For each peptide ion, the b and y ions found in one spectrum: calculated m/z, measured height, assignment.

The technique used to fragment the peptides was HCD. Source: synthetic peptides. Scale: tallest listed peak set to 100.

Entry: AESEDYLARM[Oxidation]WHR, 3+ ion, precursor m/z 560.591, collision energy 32
175.119 12 y1+
201.087 26 b2+
288.119 3 b3+
436.719 4 y6++
493.261 5 y7++
574.793 19 y8++
632.306 12 y9++
696.828 12 y10++
740.344 100 y11++
804.865 12 y12++

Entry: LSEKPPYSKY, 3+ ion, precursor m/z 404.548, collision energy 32
182.081 8 y1+
201.123 4 b2+
310.176 9 y2+
329.166 2 y5++
377.692 14 y6++
397.208 10 y3+
441.740 6 y7++
549.777 6 y9++
560.271 5 y4+
657.324 24 y5+
754.377 100 y6+
882.472 7 y7+

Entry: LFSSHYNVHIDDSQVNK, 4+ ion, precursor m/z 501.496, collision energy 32
147.113 34 y1+
261.156 71 y2+
360.224 21 y3+
459.730 3 y8++
474.732 1 b8++
488.283 4 y4+
523.587 48 y13+++
528.259 23 y9++
543.262 11 b9++
552.597 31 y14+++
572.283 2 b5+
575.315 20 y5+
577.794 5 y10++
581.609 97 y15+++
599.804 2 b10++
619.624 2 b16+++
630.631 100 y16+++
634.815 10 y11++
657.317 2 b11++
690.342 15 y6+
714.831 5 b12++
716.347 33 y12++
758.347 5 b13++
784.876 14 y13++
805.369 45 y7+
822.376 2 b14++
828.392 11 y14++
849.389 2 b7+
871.908 7 y15++
918.453 27 y8+
948.457 5 b8+
1055.512 7 y9+
1085.516 3 b9+
1268.623 2 y11+

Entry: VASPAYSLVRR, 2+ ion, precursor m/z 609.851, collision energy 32
171.113 34 b2+
175.119 38 y1+
258.145 14 b3+
331.220 2 y2+
397.238 3 y6++
426.235 3 b5+
430.288 4 y3+
481.283 100 y8++
524.799 80 y9++
543.373 2 y4+
560.317 26 y10++
589.298 2 b6+
630.405 12 y5+
793.468 8 y6+
864.505 5 y7+
888.483 2 b9+
961.558 15 y8+
1044.584 15 b10+
1048.590 8 y9+
1119.627 2 y10+

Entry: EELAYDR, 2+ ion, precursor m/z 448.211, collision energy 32
175.119 41 y1+
259.092 18 b2+
262.627 2 y4++
290.146 23 y2+
319.169 2 y5++
372.177 1 b3+
453.209 70 y3+
524.246 100 y4+
637.330 57 y5+
766.373 4 y6+

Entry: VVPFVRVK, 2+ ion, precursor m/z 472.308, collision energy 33
147.113 5 y1+
199.144 11 b2+
324.713 1 y5++
373.240 100 y6++
402.282 3 y3+
422.774 2 y7++
501.351 22 y4+
648.419 34 y5+
745.472 70 y6+

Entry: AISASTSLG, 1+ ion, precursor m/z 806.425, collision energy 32
185.128 96 b2+
189.123 37 y2+
272.160 100 b3+
276.155 25 y3+
343.198 50 b4+
377.203 8 y4+
430.230 37 b5+
464.235 15 y5+
531.277 17 b6+
618.309 23 b7+
622.304 6 y7+
731.393 6 b8+
735.388 6 y8+

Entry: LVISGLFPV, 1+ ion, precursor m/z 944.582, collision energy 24
213.160 2 b2+
215.139 15 y2+
326.244 2 b3+
362.207 22 y3+
413.276 2 b4+
470.297 23 b5+
532.313 2 y5+
583.381 49 b6+
619.345 7 y6+
730.450 100 b7+
732.429 3 y7+
827.503 3 b8+